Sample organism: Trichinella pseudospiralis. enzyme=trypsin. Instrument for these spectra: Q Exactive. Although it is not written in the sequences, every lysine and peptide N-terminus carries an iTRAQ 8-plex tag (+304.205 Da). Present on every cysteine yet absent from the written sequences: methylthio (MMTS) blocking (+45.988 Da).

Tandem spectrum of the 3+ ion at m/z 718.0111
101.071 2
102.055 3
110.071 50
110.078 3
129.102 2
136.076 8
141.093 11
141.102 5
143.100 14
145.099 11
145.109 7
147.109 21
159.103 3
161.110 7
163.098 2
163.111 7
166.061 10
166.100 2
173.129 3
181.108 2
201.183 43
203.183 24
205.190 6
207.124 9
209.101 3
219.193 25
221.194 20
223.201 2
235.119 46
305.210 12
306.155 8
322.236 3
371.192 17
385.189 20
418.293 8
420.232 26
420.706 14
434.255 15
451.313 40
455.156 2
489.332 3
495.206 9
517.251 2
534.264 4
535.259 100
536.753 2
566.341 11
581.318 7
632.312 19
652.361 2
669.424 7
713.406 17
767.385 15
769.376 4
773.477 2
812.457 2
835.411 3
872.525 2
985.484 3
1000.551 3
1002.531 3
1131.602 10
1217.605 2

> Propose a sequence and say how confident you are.
#1 DDPHACYSTVFDK	very strong

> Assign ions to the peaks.
535.26: b2
110.07: imm(H)
235.12: int PH
451.31: y1
420.23: b1
385.19: b4²⁺
632.31: b3
713.41: y3
420.71: b5²⁺
305.21: whole tag
566.34: y2
207.12: int PH-CO
495.21: b6²⁺
136.08: imm(Y)
306.16: int PHA
769.38: b4
1000.55: y6
209.10: int HA
517.25: b2-H2O
181.11: int HA-CO